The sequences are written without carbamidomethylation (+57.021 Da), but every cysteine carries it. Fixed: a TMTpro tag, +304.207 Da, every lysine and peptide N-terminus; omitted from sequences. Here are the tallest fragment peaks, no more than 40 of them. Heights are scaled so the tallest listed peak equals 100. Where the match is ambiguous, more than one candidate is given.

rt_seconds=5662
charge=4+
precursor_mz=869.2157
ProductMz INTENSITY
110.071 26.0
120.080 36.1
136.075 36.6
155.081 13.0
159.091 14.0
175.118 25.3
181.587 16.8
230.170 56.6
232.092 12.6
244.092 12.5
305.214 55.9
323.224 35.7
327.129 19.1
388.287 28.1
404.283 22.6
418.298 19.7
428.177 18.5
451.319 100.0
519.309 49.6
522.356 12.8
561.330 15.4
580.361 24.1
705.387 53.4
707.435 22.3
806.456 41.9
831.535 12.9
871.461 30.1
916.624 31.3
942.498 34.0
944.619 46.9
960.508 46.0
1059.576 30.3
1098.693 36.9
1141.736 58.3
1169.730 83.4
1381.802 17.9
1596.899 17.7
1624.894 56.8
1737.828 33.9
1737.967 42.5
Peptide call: RVSAILPGAPDNELPSNEVFQEPEEK (high, 90%)
Modified residues: only the fixed ones; Formula: C141[13C]14H247N35[15N]4O50; Monoisotopic mass: 3472.8335 Da; Precursor mass error: +0.1 ppm; Intensity explained: 52%; Bond coverage: 10 of 25; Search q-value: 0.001; Taxon: Mus musculus; Precursor neutral mass: 3472.834 Da
Identified fragments:
y1+: 451.32
y2+: 580.36
y4+: 806.46
b5+: 831.54
b6+: 944.62
b8+: 1098.69
b9+: 1169.73
b11+: 1381.80
b13+: 1624.89
b14+: 1737.97
a6+: 916.62
a9+: 1141.74
a13+: 1596.90
int(PDN): 327.13
int(PSNE): 428.18
immonium F: 120.08
intact tag: 305.21

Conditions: The material is from Mus musculus. The digest was prepared with trypsin. The peptides were measured on Orbitrap Fusion Lumos.